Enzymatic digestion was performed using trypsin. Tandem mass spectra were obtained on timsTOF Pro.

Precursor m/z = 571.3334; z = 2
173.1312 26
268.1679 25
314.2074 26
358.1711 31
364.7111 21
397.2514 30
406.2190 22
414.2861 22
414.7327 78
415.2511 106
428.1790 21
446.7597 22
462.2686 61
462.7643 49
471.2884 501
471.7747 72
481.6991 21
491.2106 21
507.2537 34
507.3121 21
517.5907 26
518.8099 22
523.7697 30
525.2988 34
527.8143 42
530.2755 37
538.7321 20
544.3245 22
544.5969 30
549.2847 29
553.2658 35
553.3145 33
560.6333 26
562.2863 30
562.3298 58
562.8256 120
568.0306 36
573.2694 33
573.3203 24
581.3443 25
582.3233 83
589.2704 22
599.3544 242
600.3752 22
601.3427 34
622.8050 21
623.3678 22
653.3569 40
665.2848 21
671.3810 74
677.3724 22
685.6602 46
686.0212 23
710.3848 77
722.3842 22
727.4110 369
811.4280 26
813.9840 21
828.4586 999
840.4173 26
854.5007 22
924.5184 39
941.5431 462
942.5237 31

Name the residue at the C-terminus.
Residue: lysine (K).

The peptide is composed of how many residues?
11 amino acid residues.

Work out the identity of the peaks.
471.2884: y5, 599.3544: y6, 727.4110: y7, 828.4586: y8, 414.7327: y8 2+, 941.5431: y9, 527.8143: y10 2+, 314.2074: b3, 415.2511: b4, 671.3810: b6, 582.3233: y6-NH3, 710.3848: y7-NH3, 811.4280: y8-NH3, 406.2190: y8-NH3 2+, 924.5184: y9-NH3, 462.2686: y9-H2O 2+, 462.7643: y9-NH3 2+, 518.8099: y10-H2O 2+, 397.2514: b4-H2O, 525.2988: b5-H2O, 653.3569: b6-H2O, 173.1312: a2, 562.3298: parent-H2O 2+, 562.8256: parent-NH3 2+, 268.1679: internal PLG, 358.1711: internal TQQ

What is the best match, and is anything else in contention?
SLITQQPLGGK
Certainty: 0.99

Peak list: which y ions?
y5, y6, y7, y8, y9 and y10.

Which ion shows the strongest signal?
The peak at m/z 828.4586 is the ion y8, which here means the last 8 residues (TQQPLGGK), charge 1+.